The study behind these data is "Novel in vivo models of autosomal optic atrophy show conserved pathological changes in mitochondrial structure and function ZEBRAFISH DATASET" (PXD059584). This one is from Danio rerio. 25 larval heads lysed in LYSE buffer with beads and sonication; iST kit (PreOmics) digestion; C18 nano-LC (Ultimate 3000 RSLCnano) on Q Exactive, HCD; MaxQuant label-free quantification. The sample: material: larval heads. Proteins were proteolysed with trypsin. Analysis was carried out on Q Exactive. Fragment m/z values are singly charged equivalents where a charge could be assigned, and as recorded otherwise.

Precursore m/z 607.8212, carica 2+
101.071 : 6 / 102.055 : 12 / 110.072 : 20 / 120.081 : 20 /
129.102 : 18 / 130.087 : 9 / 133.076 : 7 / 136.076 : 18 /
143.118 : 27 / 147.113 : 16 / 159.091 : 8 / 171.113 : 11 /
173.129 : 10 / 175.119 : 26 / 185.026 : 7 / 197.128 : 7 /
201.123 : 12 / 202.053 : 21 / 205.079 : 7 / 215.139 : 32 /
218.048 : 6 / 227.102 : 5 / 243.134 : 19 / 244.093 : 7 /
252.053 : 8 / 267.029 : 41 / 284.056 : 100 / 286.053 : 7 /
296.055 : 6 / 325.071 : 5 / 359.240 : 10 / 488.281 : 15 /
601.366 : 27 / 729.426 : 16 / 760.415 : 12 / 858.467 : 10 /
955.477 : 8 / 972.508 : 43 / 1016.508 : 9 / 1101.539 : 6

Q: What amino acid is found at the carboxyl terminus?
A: It is arginine (R).

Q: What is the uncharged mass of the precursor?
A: It is 1213.628 Da, since (m/z − 1.00728) × 2 gives that value.

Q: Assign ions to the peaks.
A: 175.119 (y1), 359.240 (y3), 488.281 (y4), 601.366 (y5), 729.426 (y6), 858.467 (y7), 972.508 (y8), 243.134 (b2), 955.477 (y8-NH3), 215.139 (a2), 101.071 (imm(Q)), 102.055 (imm(E))

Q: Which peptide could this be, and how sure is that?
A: LENEQIEALR (firm, 99%)